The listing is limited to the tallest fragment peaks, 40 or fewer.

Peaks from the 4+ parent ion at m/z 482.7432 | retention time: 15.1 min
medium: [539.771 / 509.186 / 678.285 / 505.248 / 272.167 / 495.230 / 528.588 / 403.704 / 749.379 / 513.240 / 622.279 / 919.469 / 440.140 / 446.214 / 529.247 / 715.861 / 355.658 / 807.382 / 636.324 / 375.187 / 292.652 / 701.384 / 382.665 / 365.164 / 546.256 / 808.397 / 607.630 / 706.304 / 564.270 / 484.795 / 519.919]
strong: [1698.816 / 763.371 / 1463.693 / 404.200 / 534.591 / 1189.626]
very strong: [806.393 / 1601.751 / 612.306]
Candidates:
1) TKPHC[Carbamidomethyl]NIGTIGHVDH[Carbamidomethyl]GK (0.25)
2) TKPHC[Carbamidomethyl]NIGTIGHVDHGK[Carbamidomethyl] (0.10)
Interpreted peaks under the best match:
- 375.187: y6(2+)
- 403.704: y7(2+)
- 446.214: b8-NH3(2+)
- 495.230: y4-H2O
- 505.248: b9(2+)
- 513.240: y4
- 534.591: y14(3+)
- 612.306: y5
- 622.279: int(PHC[Carbamidomethyl]NI)
- 749.379: y6
- 806.393: y7
- 919.469: y8
- 1601.751: y14
- 1698.816: y15

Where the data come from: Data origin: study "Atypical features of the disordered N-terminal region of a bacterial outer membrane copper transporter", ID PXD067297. This sample is of Caulobacter vibrioides NA1000 origin. The sample: strain: NA1000; medium: PYE. Digestion enzyme: trypsin. Note that the instrument was timsTOF Pro.